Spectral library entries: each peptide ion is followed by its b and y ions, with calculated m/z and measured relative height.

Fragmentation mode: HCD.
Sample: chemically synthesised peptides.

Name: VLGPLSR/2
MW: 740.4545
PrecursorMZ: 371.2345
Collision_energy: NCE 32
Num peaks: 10
175.119 77 y1
213.160 82 b2
236.648 102 y4 2+
262.151 43 y2
265.158 11 y5 2+
270.181 10 b3
375.235 70 y3
472.288 123 y4
529.309 999 y5
642.393 234 y6

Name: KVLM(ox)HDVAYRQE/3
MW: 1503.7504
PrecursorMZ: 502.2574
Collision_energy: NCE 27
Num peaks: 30
148.060 54 y1
228.171 32 b2
276.119 17 y2
298.145 16 y4 2+
313.178 142 b5 2+
333.664 25 y5 2+
341.255 22 b3
370.692 934 b6 2+
383.198 20 y6 2+
420.226 394 b7 2+
432.220 100 y3
440.712 14 y7 2+
455.744 191 b8 2+
488.290 24 b4
509.241 218 y8 2+
537.276 29 b9 2+
582.759 140 y9 2+
595.283 454 y4
615.327 39 b10 2+
625.349 66 b5
639.301 557 y10 2+
666.321 999 y5
679.356 31 b11 2+
688.835 587 y11 2+
740.376 95 b6
765.389 405 y6
839.444 16 b7
880.416 192 y7
910.482 12 b8
1017.475 48 y8

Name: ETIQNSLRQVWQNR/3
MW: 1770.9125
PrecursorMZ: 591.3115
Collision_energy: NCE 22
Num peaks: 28
175.119 5 y1
231.098 95 b2
289.162 35 y2
302.154 91 y4 2+
344.182 20 b3
351.688 22 y5 2+
415.717 5 y6 2+
417.220 149 y3
471.754 37 b8 2+
472.240 22 b4
493.768 169 y7 2+
535.783 86 b9 2+
550.310 160 y8 2+
585.317 354 b10 2+
593.826 430 y9 2+
603.300 757 y4
650.847 999 y10 2+
673.315 5 b6
678.357 11 b11 2+
702.368 80 y5
714.876 870 y11 2+
742.386 5 b12 2+
771.418 405 y12 2+
821.942 31 y13 2+
830.427 65 y6
942.500 5 b8
1070.559 9 b9
1169.627 10 b10

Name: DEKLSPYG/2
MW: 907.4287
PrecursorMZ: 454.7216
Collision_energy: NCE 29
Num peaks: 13
239.103 290 y2
245.077 157 b2
287.148 24 b5 2+
335.674 625 b6 2+
336.155 293 y3
373.172 34 b3
417.206 21 b7 2+
423.187 89 y4
486.256 113 b4
573.288 999 b5
664.366 262 y6
670.341 515 b6
833.404 35 b7

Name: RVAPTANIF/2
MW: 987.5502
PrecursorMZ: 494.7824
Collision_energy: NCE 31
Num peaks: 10
166.086 138 y1
256.177 7 b2
279.170 39 y2
327.214 89 b3
355.701 11 b7 2+
412.243 29 b8 2+
525.314 135 b5
596.352 218 b6
710.394 999 b7
823.478 88 b8